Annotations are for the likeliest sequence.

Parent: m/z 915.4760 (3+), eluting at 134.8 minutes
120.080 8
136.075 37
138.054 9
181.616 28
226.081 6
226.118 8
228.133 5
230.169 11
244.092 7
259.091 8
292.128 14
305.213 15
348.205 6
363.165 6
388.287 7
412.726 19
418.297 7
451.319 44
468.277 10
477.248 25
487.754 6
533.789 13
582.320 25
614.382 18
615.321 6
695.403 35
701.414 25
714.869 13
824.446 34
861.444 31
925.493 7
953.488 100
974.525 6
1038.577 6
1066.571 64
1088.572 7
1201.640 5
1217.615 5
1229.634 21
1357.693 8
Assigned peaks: Y immonium (136.075); internal EN-H2O (226.081); internal NL (228.133); internal EN (244.092); internal EE (259.091); internal YQ (292.128); intact tag (305.213); internal YQA (363.165); y1 (451.319); b1 (468.277); b2 (582.320); y2 (614.382); b3 (695.403); y3 (701.414); b4 (824.446); y4 (861.444); a5 (925.493); b5 (953.488); y5 (974.525); a6 (1038.577); b6 (1066.571); y6 (1088.572); a7 (1201.640); y7 (1217.615); b7 (1229.634); b8 (1357.693)
Top hit: [+304.2071]-YNLEELYQAVENLC[+57.0215]SYK[+304.2071] - 99%
Modified residues: a TMTpro tag on the N-terminus, carbamidomethylation on C14 and a TMTpro tag on K17
Elemental formula: C111[13C]14H192N24[15N]4O38S
Calculated monoisotopic mass: 2743.4024 Da
Error: +1.4 ppm
Bond coverage: 15 of 16
Taxon: Homo sapiens

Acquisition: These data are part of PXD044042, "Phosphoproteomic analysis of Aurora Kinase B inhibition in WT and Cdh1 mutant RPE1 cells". The sample under study is from Homo sapiens. Recorded for this sample: strain: RPE1; material: cells; tmt mix: wild type and Cdh1 mutant, barasertib and untreated. The proteins underwent trypsin digestion. How were the spectra acquired? On Orbitrap Eclipse, using HCD.